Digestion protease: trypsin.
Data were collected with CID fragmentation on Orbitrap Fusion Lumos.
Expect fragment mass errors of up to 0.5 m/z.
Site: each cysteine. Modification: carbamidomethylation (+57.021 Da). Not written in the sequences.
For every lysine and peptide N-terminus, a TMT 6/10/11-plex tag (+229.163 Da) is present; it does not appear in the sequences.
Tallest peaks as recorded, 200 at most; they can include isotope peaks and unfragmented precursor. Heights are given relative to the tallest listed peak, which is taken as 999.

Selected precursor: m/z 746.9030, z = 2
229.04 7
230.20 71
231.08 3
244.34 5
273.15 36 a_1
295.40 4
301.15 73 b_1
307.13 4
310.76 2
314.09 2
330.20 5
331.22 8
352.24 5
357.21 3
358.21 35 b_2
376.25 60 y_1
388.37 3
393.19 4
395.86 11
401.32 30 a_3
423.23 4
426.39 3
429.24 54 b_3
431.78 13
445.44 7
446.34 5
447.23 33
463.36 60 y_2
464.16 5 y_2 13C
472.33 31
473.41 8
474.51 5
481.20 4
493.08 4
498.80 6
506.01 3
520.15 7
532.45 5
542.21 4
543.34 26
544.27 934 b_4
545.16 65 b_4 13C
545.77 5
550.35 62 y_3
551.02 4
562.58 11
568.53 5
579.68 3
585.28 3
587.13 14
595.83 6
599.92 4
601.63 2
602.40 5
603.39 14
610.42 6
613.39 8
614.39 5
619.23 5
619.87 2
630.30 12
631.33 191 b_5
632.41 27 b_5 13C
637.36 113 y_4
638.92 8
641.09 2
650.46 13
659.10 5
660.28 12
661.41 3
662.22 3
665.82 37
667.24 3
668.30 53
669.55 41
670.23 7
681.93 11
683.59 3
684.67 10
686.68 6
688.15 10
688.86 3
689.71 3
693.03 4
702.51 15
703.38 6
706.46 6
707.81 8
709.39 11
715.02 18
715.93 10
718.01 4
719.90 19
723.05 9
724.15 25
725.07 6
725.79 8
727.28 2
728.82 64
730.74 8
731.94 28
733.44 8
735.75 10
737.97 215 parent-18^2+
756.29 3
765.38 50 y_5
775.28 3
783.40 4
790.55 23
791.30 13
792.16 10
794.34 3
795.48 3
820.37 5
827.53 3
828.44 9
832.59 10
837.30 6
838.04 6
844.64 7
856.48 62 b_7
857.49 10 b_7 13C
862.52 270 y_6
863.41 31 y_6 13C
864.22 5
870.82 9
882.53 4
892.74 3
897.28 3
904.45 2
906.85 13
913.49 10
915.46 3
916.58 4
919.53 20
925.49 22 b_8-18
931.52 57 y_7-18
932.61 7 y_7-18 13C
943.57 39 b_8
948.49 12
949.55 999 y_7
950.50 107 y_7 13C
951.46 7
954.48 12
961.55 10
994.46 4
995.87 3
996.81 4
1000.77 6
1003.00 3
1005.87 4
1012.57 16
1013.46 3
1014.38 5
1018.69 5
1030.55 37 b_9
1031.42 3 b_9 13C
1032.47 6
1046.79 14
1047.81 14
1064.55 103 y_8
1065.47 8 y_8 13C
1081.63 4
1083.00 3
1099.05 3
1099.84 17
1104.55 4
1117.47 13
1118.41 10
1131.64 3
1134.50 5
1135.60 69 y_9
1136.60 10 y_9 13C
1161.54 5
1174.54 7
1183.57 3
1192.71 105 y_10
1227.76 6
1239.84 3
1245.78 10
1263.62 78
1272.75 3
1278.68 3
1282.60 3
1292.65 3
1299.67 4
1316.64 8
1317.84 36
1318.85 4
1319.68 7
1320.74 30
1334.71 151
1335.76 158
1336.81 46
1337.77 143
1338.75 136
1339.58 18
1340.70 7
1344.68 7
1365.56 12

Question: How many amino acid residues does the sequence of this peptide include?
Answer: It has 11 residues.

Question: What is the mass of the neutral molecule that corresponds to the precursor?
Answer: Mass (neutral) 1491.791 Da, computed as (m/z − 1.00728) × 2.

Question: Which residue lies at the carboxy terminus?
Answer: K, lysine.

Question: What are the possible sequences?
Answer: AGADSPQSSSK 0.99

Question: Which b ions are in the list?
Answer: b1, b2, b3, b4, b5, b7, b8 and b9.